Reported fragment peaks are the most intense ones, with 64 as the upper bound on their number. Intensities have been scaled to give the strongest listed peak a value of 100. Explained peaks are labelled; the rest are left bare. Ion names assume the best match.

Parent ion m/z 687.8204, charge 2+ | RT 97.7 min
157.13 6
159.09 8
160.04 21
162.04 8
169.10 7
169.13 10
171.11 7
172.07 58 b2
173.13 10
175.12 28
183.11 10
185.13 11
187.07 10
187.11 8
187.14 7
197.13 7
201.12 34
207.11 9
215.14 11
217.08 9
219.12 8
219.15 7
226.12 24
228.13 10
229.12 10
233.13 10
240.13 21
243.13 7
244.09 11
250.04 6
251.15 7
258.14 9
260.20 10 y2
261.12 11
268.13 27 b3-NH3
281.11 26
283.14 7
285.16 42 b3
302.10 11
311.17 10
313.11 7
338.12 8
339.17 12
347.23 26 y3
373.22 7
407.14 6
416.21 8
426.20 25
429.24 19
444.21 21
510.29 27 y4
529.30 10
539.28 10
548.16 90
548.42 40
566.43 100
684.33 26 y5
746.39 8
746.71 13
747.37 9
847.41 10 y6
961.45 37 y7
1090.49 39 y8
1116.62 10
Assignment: NGLENYC[Propionamide]YSLK
Estimated confidence: probable
Mods: propionamide on C7 | Chemical formula: C60H91N15O20S | Theoretical neutral mass: 1373.6286 Da | Precursor mass error: -1.7 ppm | Share of listed intensity explained: 27% | Backbone bonds with an ion: 8 of 10 | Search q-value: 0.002 | Precursor neutral mass: 1373.626 Da

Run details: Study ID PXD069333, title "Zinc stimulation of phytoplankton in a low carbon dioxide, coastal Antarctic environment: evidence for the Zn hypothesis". Peptides were produced with trypsin as the protease. The peptides were measured on Orbitrap Fusion.